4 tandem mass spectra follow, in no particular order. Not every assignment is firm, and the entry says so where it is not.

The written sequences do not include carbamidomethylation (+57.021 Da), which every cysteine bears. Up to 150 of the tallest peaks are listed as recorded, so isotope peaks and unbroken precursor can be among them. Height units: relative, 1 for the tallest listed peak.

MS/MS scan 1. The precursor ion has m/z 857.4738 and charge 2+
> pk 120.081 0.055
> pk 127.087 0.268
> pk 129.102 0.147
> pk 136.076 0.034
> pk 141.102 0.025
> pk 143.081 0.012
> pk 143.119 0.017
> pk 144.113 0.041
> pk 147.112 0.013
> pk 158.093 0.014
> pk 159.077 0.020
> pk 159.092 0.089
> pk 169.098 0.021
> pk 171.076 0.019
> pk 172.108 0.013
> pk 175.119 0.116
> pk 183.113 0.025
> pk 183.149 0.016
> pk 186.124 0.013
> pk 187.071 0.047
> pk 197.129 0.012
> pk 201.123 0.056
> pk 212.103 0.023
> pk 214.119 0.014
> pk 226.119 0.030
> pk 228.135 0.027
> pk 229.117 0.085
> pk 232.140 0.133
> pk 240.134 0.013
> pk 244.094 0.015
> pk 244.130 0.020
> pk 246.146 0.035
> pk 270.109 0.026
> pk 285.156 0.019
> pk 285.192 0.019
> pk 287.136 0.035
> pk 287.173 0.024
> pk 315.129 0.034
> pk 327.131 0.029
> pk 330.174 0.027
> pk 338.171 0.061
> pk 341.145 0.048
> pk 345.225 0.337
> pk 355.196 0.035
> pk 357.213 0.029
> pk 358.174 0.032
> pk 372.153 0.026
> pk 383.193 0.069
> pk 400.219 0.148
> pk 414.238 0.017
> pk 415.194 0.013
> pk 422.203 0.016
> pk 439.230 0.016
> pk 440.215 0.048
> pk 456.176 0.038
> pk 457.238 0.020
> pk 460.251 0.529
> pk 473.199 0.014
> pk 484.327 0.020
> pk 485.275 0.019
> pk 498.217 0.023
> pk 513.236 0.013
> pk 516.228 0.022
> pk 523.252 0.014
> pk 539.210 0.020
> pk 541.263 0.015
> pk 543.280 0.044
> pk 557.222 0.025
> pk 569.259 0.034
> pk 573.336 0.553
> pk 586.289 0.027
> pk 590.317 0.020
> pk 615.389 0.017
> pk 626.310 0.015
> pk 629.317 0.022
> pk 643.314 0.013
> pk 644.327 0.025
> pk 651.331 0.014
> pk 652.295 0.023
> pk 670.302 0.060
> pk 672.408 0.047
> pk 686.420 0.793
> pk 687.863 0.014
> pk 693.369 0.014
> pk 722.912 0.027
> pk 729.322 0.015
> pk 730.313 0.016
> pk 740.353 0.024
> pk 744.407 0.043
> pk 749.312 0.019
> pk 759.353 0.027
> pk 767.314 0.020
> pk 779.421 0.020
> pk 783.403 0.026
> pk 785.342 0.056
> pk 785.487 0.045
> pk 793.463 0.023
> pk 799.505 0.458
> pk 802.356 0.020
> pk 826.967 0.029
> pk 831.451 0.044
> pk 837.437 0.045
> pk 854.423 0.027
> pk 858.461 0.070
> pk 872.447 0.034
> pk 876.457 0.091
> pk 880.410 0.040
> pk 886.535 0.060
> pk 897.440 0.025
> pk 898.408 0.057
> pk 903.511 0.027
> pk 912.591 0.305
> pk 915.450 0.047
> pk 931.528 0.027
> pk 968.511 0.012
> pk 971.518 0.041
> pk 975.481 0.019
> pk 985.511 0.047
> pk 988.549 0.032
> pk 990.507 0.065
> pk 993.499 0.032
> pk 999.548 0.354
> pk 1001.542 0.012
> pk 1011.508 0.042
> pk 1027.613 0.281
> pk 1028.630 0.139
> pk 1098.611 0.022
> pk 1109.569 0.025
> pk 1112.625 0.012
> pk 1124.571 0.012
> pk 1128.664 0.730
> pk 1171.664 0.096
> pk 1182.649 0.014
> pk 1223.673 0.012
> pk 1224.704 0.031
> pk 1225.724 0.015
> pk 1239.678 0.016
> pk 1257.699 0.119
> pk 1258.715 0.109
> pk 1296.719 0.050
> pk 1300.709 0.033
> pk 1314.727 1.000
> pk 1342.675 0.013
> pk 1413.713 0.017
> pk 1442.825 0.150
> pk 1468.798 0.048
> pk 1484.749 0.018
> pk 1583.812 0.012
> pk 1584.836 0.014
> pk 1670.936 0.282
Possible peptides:
- LDK(carb)GETDLILIDLGR (90%)
Mods: carbamylation on K3; Elemental formula: C74H128N20O26; Precursor error: +1.3 ppm; Cleavages seen: 13 of 14; Order not fixed by the main ion series: L1-D2
Fragment matches:
1314.727  y(12)
686.420  y(6)
1128.664  y(10)
573.336  y(5)
460.251  y(4)
799.505  y(7)
345.225  y(3)
912.591  y(8)
1027.613  y(9)
400.219  b(3)
232.140  y(2)
1257.699  y(11)
175.119  y(1)
229.117  b(2)
383.193  b(3)-17
670.302  b(6)-17
898.408  b(8)-17
201.123  a(2)
1296.719  y(12)-18
1468.798  y(13)-17
440.215  b(4)-17
915.450  b(8)
187.071  int. GE
1011.508  b(9)-17
287.136  int. DK(carb)
569.259  b(5)-17
358.174  int. K(carb)GE
586.289  b(5)
802.356  b(7)
457.238  b(4)
159.077  int. GE-28
439.230  b(4)-18
473.199  int. DK(carb)GE
158.093  y(1)-17

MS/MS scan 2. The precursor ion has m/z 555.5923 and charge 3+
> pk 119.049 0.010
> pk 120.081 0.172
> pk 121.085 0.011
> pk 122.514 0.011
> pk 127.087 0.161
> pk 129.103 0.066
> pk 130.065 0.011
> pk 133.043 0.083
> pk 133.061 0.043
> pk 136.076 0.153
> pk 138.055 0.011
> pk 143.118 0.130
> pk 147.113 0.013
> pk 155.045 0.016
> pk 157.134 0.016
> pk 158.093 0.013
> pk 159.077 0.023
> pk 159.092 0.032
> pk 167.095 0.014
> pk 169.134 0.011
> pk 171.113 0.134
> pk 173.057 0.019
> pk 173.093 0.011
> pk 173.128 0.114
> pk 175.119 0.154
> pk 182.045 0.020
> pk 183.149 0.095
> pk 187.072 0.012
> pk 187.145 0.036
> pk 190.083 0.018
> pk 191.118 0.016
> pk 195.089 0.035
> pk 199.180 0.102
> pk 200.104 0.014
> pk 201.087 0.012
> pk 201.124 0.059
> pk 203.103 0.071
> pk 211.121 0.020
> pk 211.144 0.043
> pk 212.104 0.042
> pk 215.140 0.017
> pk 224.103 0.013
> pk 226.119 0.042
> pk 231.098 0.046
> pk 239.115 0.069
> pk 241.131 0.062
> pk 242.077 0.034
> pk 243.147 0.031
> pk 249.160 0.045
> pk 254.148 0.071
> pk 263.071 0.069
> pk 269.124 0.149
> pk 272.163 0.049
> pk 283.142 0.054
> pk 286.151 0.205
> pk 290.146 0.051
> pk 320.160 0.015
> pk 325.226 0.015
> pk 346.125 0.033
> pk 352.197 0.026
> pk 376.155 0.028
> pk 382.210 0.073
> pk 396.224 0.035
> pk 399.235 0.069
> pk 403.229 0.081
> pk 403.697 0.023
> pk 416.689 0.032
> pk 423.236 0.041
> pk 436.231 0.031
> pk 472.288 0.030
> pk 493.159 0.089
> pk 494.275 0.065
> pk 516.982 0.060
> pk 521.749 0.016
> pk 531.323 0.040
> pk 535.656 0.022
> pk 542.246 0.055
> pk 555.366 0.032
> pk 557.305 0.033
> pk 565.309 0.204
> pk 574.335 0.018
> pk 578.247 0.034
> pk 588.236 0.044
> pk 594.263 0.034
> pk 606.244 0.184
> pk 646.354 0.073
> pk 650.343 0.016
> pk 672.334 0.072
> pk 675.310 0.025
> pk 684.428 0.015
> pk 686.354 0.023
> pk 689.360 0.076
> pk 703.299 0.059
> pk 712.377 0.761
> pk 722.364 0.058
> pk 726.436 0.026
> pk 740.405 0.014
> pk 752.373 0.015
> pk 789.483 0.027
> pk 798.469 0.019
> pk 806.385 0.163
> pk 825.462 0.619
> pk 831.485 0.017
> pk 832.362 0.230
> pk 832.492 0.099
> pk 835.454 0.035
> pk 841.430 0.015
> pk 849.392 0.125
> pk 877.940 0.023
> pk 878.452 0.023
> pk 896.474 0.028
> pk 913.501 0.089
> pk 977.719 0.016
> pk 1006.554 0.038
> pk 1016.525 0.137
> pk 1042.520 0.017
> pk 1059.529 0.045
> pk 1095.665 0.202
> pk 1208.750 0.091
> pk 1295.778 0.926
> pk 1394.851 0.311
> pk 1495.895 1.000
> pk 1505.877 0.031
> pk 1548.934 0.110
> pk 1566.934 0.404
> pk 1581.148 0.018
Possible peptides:
- TEDM(ox)LPICDK(carb)LDR (40%)
Fragment matches:
832.362  y(6)-17
606.244  b(5)
175.119  y(1)
849.392  y(6)
493.159  b(4)
133.043  imm C(cam)
403.229  y(3)
689.360  y(5)
672.334  y(5)-17
203.103  a(2)
703.299  b(6)
542.246  b(5)-64
290.146  y(2)
231.098  b(2)
1059.529  y(8)
588.236  b(5)-18
578.247  a(5)
346.125  b(3)
557.305  y(4)-17
416.689  y(6)-17^2
574.335  y(4)
521.749  y(8)-17^2
158.093  y(1)-17

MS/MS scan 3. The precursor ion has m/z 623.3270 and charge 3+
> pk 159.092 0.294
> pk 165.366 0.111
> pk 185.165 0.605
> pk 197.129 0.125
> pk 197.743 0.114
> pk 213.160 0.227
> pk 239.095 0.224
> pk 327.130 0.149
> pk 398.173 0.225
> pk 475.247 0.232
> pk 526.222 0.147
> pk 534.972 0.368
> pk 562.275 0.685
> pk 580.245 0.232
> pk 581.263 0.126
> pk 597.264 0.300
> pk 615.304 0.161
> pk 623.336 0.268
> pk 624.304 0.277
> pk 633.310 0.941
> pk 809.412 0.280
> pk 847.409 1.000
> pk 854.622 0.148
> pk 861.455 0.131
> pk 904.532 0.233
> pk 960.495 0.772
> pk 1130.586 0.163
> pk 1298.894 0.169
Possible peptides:
- VLPDNAQAVIDVASWNR (99%)
Mods: none; Elemental formula: C82H130N24O26; Precursor error: +0.2 ppm; Cleavages seen: 8 of 16; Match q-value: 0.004; Order not fixed by the main ion series: V1-L2, P3-Q7, D11-V12, W15-R17
Fragment matches:
847.409  y(7)
633.310  y(5)
960.495  y(8)
562.275  y(4)
185.165  a(2)
597.264  int. PDNAQA
159.092  imm W
809.412  b(8)
475.247  y(3)
213.160  b(2)
1130.586  y(10)
615.304  y(5)-18
327.130  int. PDN

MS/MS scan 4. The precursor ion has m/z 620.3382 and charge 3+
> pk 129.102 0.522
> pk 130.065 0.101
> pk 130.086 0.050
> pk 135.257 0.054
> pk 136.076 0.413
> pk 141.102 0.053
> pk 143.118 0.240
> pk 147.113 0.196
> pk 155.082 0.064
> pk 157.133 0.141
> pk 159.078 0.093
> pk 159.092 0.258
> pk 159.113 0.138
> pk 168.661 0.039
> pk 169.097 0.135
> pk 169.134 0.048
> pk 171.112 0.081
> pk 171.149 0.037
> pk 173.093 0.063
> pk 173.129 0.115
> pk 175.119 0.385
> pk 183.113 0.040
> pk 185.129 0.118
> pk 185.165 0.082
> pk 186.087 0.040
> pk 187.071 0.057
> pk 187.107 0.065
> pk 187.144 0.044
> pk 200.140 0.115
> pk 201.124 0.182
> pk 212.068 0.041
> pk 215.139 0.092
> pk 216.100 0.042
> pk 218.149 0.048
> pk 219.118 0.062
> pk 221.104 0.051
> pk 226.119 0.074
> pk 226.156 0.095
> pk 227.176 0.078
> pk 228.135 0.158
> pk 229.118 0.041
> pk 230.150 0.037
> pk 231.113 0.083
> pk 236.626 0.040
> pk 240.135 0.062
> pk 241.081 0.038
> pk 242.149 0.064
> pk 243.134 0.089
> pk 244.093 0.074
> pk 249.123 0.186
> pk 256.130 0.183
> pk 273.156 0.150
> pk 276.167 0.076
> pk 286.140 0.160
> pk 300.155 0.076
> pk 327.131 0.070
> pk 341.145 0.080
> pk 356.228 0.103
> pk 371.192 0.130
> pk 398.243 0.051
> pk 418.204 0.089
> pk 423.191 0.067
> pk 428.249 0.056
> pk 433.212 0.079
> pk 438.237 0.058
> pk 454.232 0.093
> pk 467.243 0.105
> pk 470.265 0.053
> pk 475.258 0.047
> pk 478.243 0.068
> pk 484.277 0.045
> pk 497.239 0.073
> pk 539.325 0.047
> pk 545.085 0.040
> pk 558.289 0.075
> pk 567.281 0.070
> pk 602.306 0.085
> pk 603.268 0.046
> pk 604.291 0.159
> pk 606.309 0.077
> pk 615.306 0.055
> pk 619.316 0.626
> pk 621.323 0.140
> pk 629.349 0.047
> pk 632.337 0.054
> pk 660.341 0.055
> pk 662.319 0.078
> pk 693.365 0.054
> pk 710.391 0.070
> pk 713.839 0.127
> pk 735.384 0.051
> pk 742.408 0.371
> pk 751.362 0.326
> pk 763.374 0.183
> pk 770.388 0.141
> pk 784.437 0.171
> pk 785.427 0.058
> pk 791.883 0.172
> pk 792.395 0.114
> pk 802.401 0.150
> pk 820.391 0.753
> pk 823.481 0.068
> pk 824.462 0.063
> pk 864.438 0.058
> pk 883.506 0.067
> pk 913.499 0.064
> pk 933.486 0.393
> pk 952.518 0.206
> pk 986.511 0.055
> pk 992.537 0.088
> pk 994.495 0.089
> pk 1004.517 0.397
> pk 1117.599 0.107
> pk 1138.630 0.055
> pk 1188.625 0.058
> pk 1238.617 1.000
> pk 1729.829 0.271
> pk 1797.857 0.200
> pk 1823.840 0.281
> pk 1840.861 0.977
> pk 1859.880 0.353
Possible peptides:
- TK(carb)VDALAIAIGTSHGAYK (90%)
Mods: carbamylation on K2; Elemental formula: C82H135N23O26; Precursor error: -1.1 ppm; Cleavages seen: 11 of 17; Order not fixed by the main ion series: T1-K2, V3-A5, S13-H14, G15-Y17
Fragment matches:
820.391  y(8)
129.102  y(1)-18
136.076  imm Y
1004.517  y(10)
933.486  y(9)
742.408  b(7)
147.113  y(1)
256.130  b(2)-17
763.374  y(7)
286.140  int. VDA
273.156  b(2)
371.192  int. DALA
1117.599  y(11)
467.243  y(9)^2
662.319  y(6)
300.155  int. DAL
558.289  b(5)
242.149  int. AIG
438.237  y(4)
1188.625  y(12)
428.249  b(8)^2
986.511  y(10)-18
735.384  y(15)-18^2
130.086  y(1)-17

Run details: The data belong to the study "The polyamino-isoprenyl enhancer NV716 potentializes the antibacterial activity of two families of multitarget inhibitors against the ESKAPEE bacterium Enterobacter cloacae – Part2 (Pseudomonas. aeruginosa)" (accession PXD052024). Material from Pseudomonas aeruginosa BWHPSA046 was analysed. Digestion was done with trypsin. Measurements were performed with Q Exactive Plus as the instrument. Fragment m/z values are singly charged equivalents where a charge could be assigned, and as recorded otherwise.